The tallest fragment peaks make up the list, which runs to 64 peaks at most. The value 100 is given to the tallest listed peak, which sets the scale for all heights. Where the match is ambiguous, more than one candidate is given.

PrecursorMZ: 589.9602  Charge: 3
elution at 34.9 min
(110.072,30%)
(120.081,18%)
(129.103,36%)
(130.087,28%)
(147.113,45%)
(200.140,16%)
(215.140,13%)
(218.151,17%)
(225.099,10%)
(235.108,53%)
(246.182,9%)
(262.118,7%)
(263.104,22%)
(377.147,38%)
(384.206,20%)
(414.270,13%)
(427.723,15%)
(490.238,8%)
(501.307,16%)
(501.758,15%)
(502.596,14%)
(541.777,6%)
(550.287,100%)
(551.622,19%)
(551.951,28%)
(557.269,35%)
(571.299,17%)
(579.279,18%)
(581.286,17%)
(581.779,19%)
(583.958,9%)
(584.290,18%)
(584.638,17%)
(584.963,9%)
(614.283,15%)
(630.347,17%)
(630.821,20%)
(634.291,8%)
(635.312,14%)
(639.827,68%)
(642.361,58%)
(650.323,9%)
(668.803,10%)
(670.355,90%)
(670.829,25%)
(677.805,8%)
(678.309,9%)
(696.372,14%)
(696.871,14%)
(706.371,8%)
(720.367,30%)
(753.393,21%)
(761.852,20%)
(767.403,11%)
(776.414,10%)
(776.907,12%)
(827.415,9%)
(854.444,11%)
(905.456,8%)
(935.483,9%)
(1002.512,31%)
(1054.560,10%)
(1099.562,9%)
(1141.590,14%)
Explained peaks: 639.827 = y12^2+, 235.108 = a2, 147.113 = y1, 377.147 = b3, 129.103 = y1-H2O, 110.072 = immonium H, 130.087 = y1-NH3, 551.951 = y15^3+ isotope, 263.104 = b2, 753.393 = y14^2+, 384.206 = y7^2+, 630.821 = y12-H2O^2+, 761.852 = b14^2+, 551.622 = y15^3+, 584.290 = parent-NH3^3+, 120.081 = immonium F, 571.299 = y11^2+, 630.347 = y6, 501.307 = y5, 427.723 = y8^2+, 696.871 = y13^2+ isotope, 502.596 = y14^3+, 696.372 = y13^2+, 1141.590 = y11, 414.270 = y4, 854.444 = y8, 767.403 = y7, 1054.560 = y10, 225.099 = internal HS, 668.803 = b12-H2O^2+, 678.309 = b12^2+ isotope, 583.958 = parent-H2O^3+, 246.182 = y2, 677.805 = b12^2+, 634.291 = b11^2+, 262.118 = internal FN
Best match: N[+0.9840]FNIHSSISHESPAVK
Conf.: favoured, 80%
Other contenders: NFN[+0.9840]IHSSISHESPAVK, outside chance, 5%
The doubt is over which residue is modified.
Protein: Cell division cycle 7-related protein kinase (CDC7, O00311); Residues: 291-306; Protein's organism: Homo sapiens; Observed mass: 1766.859 Da

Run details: Sample species: Homo sapiens. Enzyme: trypsin. The spectra were recorded with HCD fragmentation.